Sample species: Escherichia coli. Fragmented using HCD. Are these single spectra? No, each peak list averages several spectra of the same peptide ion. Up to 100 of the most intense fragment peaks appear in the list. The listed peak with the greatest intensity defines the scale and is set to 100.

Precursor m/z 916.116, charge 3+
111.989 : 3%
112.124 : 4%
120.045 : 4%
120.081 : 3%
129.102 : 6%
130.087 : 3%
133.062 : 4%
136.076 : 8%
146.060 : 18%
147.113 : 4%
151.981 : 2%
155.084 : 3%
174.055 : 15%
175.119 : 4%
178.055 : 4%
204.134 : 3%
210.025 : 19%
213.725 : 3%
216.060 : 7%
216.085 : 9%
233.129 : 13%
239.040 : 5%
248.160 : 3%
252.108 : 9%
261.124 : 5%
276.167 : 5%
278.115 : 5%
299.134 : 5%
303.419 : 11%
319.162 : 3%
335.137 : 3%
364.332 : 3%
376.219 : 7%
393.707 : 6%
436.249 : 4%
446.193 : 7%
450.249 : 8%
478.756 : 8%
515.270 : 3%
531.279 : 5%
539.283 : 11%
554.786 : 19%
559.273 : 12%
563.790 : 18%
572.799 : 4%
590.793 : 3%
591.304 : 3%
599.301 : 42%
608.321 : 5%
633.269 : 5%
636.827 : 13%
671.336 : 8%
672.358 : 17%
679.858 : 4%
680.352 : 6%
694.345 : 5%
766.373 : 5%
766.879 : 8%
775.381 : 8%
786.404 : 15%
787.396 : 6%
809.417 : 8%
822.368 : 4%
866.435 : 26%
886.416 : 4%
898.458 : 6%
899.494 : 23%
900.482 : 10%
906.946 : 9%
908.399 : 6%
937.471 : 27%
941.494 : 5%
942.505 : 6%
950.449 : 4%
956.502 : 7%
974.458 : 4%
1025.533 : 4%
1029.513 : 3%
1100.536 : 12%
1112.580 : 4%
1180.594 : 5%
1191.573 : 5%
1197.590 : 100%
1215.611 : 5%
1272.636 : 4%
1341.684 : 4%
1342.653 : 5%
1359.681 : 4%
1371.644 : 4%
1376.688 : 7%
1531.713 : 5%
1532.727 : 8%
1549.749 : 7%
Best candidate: NHGHIINIGSTAGSW(+3.99)PYAGGNVYGATK
Est. probability: 99%
Modifications: oxidation to kynurenine on W15; Molecular formula: C121H180N36O38; Monoisotopic mass: 2745.3259 Da; Bond coverage: 20 of 26; From protein: NADP-dependent 3-hydroxy acid dehydrogenase YdfG (ydfG, P39831); Position in protein: 125-151; Order not shown by the fragments: N1-H2, G3-H4, S10-T11, G20-V22, G24-A25
Fragment annotation:
y12: 1197.59
y12²⁺: 599.30
y10: 937.47
y9: 866.44
b8: 899.49
b11-H2O²⁺: 563.79
b3-H2O²⁺: 146.06
b6: 672.36
b7: 786.40
int(PY-CO): 233.13
b13²⁺: 636.83
y11: 1100.54
b5: 559.27
y5: 539.28
b2: 252.11
b15-NH3: 1532.73
b14-H2O²⁺: 671.34
b9²⁺: 478.76
b15²⁺: 775.38
b8²⁺: 450.25
b15-NH3²⁺: 766.88
imm Y: 136.08
y8: 809.42
b9: 956.50
b4: 446.19
b15: 1549.75
y4: 376.22
b7²⁺: 393.71
b7 isotope: 787.40
y1-H2O: 129.10
b14²⁺: 680.35
b12: 1215.61
y15²⁺: 766.37
b12²⁺: 608.32
int(SW(+3.99)): 278.12
y13²⁺: 694.35
int(PY): 261.12
y15: 1531.71
a5: 531.28
b14-NH3: 1342.65
y1: 147.11
b10-H2O: 1025.53
b14: 1359.68
b13: 1272.64
b14-H2O: 1341.68
b11²⁺: 572.80
y12-NH3²⁺: 590.79
y1-NH3: 130.09
int(GSW(+3.99)): 335.14
y2: 248.16
y12-NH3²⁺ isotope: 591.30